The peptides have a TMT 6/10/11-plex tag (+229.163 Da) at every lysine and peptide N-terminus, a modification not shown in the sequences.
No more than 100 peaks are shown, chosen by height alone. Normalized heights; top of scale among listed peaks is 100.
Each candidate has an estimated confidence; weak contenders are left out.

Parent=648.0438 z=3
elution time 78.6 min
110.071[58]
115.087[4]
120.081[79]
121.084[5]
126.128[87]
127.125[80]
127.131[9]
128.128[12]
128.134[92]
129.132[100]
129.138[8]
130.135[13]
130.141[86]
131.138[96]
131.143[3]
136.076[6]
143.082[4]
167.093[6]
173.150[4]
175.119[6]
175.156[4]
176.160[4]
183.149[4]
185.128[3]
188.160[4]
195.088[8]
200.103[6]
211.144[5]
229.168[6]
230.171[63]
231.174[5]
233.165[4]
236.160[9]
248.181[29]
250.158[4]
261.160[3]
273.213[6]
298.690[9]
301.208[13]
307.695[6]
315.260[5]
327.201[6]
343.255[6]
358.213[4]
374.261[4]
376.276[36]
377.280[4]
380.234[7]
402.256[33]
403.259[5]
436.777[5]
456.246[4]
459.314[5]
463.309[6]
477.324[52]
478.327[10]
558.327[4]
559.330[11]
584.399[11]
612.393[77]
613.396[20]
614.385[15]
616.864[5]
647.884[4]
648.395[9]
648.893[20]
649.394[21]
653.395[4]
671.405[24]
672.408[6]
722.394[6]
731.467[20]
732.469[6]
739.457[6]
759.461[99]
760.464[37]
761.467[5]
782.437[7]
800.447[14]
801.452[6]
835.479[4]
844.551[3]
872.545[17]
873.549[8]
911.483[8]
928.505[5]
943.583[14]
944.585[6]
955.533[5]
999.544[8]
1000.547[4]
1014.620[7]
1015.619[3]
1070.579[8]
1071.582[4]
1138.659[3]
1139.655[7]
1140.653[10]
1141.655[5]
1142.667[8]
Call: ATPLFIAAQEGHTK [very high, 99%]
Modified residues: only the fixed ones
Chemical formula: C83[13C]8H146N20[15N]2O24
Error: +0.3 ppm
Intensity explained: 86%
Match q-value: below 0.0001
Species: Homo sapiens
Observed mass: 1941.110 Da
Residues whose order the peaks leave open: P3-L4
Peak labels:
129.132	reporter
759.461	b(5)
131.138	reporter
128.134	reporter
126.128	reporter
130.141	reporter
127.125	reporter
120.081	imm(F)
612.393	b(4)
230.171	whole tag
110.071	imm(H)
477.324	y(2)
760.464	b(5) isotope
376.276	y(1)
402.256	b(2)
671.405	y(4)
613.396	b(4) isotope
731.467	a(5)
872.545	b(6)
614.385	y(3)
800.447	y(5)
943.583	b(7)
301.208	b(1)
130.135	reporter
128.128	reporter
584.399	a(4)
478.327	y(2) isotope
127.131	reporter
298.690	y(3)-H2O^2+
999.544	y(7)
195.088	int GH
1070.579	y(8)
129.138	reporter
911.483	y(6)-NH3
873.549	b(6) isotope
782.437	y(5)-H2O
1014.620	b(8)
672.408	y(4) isotope
732.469	a(5) isotope
273.213	a(1)
307.695	y(3)^2+
200.103	int AQ
801.452	y(5) isotope
327.201	y(4)-H2O^2+
944.585	b(7) isotope
167.093	int GH-CO
121.084	imm(F) isotope
928.505	y(6)
761.467	b(5) 2nd isotope
459.314	y(2)-H2O
211.144	int PL
403.259	b(2) isotope
231.174	whole tag isotope
143.082	int AA
1000.547	y(7) isotope
377.280	y(1) isotope
374.261	a(2)
358.213	int PLF
456.246	y(6)-NH3^2+
1071.582	y(8) isotope
183.149	int PL-CO
653.395	y(4)-H2O
233.165	int LF-CO
115.087	int AA-CO
261.160	int LF
844.551	a(6)
1015.619	b(8) isotope
131.143	reporter
185.128	int IA

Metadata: Sample source (organism): Homo sapiens. Conditions of this sample: strain: HUDEP2; material: cells; mixed conditions: wild type and HBB knockout. Proteolytic enzyme: trypsin. MS2 spectra: HCD, acquired on LTQ Orbitrap.